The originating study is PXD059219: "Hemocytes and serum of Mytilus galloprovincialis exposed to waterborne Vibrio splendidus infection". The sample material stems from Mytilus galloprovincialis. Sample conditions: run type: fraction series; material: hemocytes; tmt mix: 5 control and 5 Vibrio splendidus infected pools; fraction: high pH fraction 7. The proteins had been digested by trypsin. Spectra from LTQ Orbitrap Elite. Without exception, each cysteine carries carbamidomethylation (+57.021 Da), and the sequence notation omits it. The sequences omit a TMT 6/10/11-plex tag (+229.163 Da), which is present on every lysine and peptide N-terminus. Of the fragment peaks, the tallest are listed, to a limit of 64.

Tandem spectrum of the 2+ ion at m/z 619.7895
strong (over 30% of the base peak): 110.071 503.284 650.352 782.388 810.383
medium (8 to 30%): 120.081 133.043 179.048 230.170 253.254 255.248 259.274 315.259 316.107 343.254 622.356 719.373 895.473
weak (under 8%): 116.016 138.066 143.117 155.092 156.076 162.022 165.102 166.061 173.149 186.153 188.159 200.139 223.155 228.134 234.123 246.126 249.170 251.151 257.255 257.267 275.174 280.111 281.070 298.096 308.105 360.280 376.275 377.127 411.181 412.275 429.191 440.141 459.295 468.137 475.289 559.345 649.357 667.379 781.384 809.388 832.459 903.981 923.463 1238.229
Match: LCFCLHC
Conf.: 0.98
Calculated monoisotopic mass: 1237.5609 Da; Matched intensity: 74%; Termini: one end was not made by the enzyme; Order not fixed by the main ion series: none
Matched peaks:
| m/z | ion |
|---|---|
| 110.071 | imm H |
| 120.081 | imm F |
| 133.043 | imm C(cam) |
| 179.048 | y1 |
| 223.155 | internal LH-CO |
| 230.170 | cleaved tag |
| 251.151 | internal LH |
| 280.111 | internal CF-CO |
| 298.096 | y2-H2O |
| 308.105 | internal CF |
| 315.259 | a1 |
| 316.107 | y2 |
| 343.254 | b1 |
| 411.181 | y3-H2O |
| 429.191 | y3 |
| 468.137 | internal CFC |
| 475.289 | a2 |
| 503.284 | b2 |
| 622.356 | a3 |
| 650.352 | b3 |
| 782.388 | a4 |
| 810.383 | b4 |
| 895.473 | a5 |
| 923.463 | b5 |